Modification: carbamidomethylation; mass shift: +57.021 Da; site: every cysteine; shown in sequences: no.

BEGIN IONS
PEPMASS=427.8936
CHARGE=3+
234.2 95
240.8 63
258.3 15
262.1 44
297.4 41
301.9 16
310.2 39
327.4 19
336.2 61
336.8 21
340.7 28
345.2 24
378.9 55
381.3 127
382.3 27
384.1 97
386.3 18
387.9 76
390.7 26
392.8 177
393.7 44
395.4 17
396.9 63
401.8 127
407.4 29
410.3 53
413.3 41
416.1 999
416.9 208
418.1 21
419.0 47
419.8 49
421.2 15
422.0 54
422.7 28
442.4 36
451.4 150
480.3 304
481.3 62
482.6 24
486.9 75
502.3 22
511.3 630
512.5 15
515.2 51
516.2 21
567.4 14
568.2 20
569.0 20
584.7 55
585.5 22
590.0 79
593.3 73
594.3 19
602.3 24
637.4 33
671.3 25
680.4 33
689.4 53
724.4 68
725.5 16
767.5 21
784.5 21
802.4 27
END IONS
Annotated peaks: 310.2 (y2) | 381.3 (y3) | 480.3 (y4) | 593.3 (y5) | 680.4 (y6) | 767.5 (y7) | 384.1 (y7(2+)) | 515.2 (b5) | 602.3 (b6) | 689.4 (b7) | 802.4 (b8) | 401.8 (b8(2+)) | 451.4 (b9(2+)) | 392.8 (b8-18(2+)) | 382.3 (y3 isotope) | 481.3 (y4 isotope) | 516.2 (b5 isotope) | 594.3 (y5 isotope)
Proposed sequence: KDAAESSLVAYK
Assignment confidence: 0.99
Modified residues: none
Chemical formula: C56H92N14O20
Calculated mass: 1280.6612 Da
Mass error: -1.8 ppm
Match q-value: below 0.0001
Precursor neutral mass: 1280.659 Da

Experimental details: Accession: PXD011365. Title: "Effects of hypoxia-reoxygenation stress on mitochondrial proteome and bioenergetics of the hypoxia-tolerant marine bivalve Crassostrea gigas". Taxon: Magallana gigas. Experimental condition: material: gill mitochondria; extract: phosphoprotein-enriched mitochondrial proteins. Digestion was done with trypsin. MS2 resolution: low (0.5 m/z tolerance).